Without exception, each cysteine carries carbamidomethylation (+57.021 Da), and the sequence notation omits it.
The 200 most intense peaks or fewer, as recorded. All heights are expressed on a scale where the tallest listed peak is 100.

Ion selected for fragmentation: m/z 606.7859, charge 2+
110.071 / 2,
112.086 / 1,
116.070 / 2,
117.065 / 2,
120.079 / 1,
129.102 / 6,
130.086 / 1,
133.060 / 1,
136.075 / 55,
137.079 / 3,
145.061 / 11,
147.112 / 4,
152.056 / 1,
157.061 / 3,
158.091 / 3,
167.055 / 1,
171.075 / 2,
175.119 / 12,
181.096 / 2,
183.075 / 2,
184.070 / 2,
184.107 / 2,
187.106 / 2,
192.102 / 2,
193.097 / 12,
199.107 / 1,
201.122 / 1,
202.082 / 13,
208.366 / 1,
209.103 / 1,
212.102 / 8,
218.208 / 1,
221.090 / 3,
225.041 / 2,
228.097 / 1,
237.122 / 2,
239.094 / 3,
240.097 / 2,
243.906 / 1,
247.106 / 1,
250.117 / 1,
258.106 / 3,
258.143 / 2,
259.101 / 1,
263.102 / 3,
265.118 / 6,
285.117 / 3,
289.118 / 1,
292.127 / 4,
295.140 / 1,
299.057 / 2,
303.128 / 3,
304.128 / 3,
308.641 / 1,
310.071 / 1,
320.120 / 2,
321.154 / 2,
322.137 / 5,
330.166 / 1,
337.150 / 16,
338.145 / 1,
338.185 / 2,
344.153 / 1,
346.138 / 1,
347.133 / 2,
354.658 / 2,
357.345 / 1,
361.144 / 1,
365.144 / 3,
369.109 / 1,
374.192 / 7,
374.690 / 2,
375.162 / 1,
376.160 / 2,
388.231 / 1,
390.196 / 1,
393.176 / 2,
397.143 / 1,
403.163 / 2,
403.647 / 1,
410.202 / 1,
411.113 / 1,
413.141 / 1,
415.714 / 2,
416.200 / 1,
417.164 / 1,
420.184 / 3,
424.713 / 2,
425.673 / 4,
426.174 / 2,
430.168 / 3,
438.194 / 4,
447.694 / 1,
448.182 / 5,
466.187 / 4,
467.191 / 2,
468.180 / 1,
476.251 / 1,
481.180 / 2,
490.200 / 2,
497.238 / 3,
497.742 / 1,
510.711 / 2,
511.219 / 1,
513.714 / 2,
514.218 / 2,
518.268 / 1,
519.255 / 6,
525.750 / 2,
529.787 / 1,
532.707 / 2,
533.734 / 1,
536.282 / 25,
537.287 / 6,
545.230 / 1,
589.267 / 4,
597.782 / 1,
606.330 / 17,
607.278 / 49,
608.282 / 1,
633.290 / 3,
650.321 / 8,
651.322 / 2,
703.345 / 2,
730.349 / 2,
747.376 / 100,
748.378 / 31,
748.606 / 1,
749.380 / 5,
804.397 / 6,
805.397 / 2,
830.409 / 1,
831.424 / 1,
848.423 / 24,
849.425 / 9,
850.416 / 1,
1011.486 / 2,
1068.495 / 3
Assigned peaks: 175.119: y(1) | 338.185: y(2) | 536.282: y(4) | 650.321: y(5) | 747.376: y(6) | 374.192: y(6)++ | 848.423: y(7) | 424.713: y(7)++ | 1011.486: y(8) | 1068.495: y(9) | 145.061: b(2) | 202.082: b(3) | 365.144: b(4) | 466.187: b(5) | 158.091: y(1)-NH3 | 321.154: y(2)-NH3 | 518.268: y(4)-H2O | 519.255: y(4)-NH3 | 633.290: y(5)-NH3 | 730.349: y(6)-NH3 | 830.409: y(7)-H2O | 415.714: y(7)-H2O++ | 416.200: y(7)-NH3++ | 497.238: y(8)-H2O++ | 525.750: y(9)-H2O++ | 184.070: b(3)-H2O | 347.133: b(4)-H2O | 448.182: b(5)-H2O | 545.230: b(6)-H2O | 117.065: a(2) | 337.150: a(4) | 438.194: a(5) | 597.782: prec-H2O++ | 181.096: int. TP-H2O | 184.107: int. PN-CO | 193.097: int. GY-CO | 199.107: int. TP | 212.102: int. PN | 221.090: int. GY | 237.122: int. YT-CO | 247.106: int. YT-H2O | 265.118: int. YT | 304.128: int. GYT-H2O | 322.137: int. GYT | 410.202: int. TPNP | 112.086: imm R-NH3 | 136.075: imm Y | 137.079: imm Y M+1 | 374.690: y(6)++ M+1 | 467.191: b(5) M+1 | 497.742: y(8)-H2O++ M+1 | 537.287: y(4) M+1 | 651.322: y(5) M+1 | 748.378: y(6) M+1 | 749.380: y(6) M+2 | 849.425: y(7) M+1
Proposed sequence: SGGYTPNPTYR
Probability: 99%
Modifications: none
Elemental formula: C53H77N15O18
Bond coverage: 8 of 10
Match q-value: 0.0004
Observed mass: 1211.557 Da
Peptide ends: one end was not made by the enzyme
Order taken from the database: S1-G2, P8-T9

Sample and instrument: The protease here was trypsin. Spectra from Q Exactive, fragmentation method HCD.